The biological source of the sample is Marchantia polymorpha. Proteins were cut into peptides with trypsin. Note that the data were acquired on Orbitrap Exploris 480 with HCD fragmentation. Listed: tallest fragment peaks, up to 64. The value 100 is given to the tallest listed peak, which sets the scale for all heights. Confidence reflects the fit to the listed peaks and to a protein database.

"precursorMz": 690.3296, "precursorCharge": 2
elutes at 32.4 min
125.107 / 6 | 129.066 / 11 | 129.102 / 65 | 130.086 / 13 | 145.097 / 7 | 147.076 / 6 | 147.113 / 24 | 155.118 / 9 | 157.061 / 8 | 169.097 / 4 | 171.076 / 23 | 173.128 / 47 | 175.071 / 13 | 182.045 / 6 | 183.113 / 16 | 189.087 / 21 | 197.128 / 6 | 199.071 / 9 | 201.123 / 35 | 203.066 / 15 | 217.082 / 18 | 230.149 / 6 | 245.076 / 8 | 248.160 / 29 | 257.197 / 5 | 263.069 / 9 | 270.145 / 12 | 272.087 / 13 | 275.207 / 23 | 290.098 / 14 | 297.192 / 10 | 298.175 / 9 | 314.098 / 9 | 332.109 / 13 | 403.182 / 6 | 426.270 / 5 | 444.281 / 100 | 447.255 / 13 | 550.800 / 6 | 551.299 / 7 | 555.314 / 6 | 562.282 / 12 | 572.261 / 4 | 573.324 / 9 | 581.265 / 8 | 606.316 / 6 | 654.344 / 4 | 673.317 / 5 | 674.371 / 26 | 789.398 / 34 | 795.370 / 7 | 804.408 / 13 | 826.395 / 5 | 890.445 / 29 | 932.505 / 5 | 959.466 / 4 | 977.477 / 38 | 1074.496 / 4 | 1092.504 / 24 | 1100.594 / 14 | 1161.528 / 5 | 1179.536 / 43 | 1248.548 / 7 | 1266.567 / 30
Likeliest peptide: LSSDSTDTEPVTK 99%
PTMs: none | Formula: C56H94N14O26 | Monoisotopic mass: 1378.6464 Da | Cleavages seen: 11 of 12 | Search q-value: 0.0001 | Species: Marchantia polymorpha | Neutral mass: 1378.645 Da
Ions assigned: 129.102 y1-18 | 130.086 y1-17 | 147.076 SS-28 internal | 147.113 y1 | 157.061 SS-18 internal | 171.076 ST-18 internal | 173.128 a2 | 175.071 SS internal | 183.113 b2-18 | 189.087 ST internal | 197.128 PV internal | 199.071 TD-18 internal | 201.123 b2 | 203.066 SD internal | 217.082 TD internal | 230.149 y2-18 | 248.160 y2 | 270.145 b3-18 | 272.087 SSD-18 internal | 290.098 SSD internal | 298.175 PVT internal | 403.182 b4 | 426.270 y4-18 | 444.281 y4 | 555.314 y5-18 | 573.324 y5 | 581.265 y11-18^2 | 674.371 y6 | 789.398 y7 | 890.445 y8 | 959.466 y9-18 | 977.477 y9 | 1074.496 y10-18 | 1092.504 y10 | 1161.528 y11-18 | 1179.536 y11 | 1248.548 y12-18 | 1266.567 y12